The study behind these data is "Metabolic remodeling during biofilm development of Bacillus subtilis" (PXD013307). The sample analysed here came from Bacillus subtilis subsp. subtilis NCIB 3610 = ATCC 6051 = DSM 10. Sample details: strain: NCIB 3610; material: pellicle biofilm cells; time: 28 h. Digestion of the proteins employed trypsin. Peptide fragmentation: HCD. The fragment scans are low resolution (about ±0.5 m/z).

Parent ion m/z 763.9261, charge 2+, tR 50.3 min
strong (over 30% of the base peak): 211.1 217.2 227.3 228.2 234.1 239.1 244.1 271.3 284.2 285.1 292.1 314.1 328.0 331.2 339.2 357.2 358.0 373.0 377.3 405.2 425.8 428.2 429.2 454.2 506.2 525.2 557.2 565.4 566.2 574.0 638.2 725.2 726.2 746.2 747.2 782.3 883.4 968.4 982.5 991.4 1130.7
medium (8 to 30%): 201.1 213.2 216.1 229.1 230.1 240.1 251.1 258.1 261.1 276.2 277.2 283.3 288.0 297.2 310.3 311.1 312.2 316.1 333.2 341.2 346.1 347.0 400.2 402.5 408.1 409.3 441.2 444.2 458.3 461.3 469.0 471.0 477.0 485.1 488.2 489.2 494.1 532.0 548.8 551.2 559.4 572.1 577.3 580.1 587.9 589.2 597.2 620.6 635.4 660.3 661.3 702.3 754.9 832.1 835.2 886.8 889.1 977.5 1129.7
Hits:
  (-17.03)-QNLDALKDSLLVKS (99%)
Modified residues: cyclisation to pyroglutamate on the N-terminus
Calculated monoisotopic mass: 1525.8352 Da
Error: +1.6 ppm
Bond coverage: 7 of 13
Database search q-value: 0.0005
Annotated peaks:
* 234.1 = y2
* 333.2 = y3
* 559.4 = y5
* 339.2 = b3
* 454.2 = b4
* 525.2 = b5
* 638.2 = b6
* 968.4 = b9
* 216.1 = y2-H2O
* 754.9 = precursor-H2O^2+